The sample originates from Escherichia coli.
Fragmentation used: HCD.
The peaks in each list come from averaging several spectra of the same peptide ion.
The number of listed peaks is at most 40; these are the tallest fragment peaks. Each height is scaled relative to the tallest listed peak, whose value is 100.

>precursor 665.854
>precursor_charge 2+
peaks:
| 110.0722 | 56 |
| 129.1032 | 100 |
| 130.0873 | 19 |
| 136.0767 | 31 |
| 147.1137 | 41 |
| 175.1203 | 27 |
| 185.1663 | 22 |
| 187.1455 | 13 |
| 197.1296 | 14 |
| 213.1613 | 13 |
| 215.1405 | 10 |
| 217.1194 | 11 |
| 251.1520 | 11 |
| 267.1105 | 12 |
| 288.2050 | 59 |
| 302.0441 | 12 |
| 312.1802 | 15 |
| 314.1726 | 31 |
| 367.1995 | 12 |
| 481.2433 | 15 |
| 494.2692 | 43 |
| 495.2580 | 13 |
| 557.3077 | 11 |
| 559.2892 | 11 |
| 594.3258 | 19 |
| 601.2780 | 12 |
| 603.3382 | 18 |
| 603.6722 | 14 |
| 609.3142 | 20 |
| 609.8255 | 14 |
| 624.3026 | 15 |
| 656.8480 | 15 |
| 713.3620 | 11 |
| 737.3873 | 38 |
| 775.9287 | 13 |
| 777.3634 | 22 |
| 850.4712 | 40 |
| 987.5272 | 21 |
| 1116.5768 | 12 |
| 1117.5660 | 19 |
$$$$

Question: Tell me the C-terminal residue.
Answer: K, lysine.

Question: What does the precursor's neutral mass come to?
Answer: Take the m/z, subtract 1.00728, multiply what remains by 2, and you get 1329.693 Da.

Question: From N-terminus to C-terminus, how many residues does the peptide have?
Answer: It has 11 residues.

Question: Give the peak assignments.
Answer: 147.1137 -> y1; 367.1995 -> y3; 495.2580 -> y4; 624.3026 -> y5; 737.3873 -> y6; 850.4712 -> y7; 987.5272 -> y8; 494.2692 -> y8 2+; 1116.5768 -> y9; 609.3142 -> y10 2+; 215.1405 -> b2; 481.2433 -> b4; 594.3258 -> b5; 129.1032 -> y1-H2O; 130.0873 -> y1-NH3; 197.1296 -> b2-H2O; 187.1455 -> a2; 656.8480 -> precursor-H2O 2+; 251.1520 -> internal-HL; 267.1105 -> internal-EH; 110.0722 -> imm(H); 136.0767 -> imm(Y); 609.8255 -> y10 2+ M+1

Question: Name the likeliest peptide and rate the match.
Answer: LTEHLLEQGYK
Assignment confidence: near certain, 99%

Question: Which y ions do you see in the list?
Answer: y1, y3, y4, y5, y6, y7, y8, y9 and y10.

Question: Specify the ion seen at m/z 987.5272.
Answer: The peak at m/z 987.5272 comes from y8, that is, the last 8 residues (HLLEQGYK), charge 1+.

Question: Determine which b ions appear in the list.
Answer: b2, b4 and b5.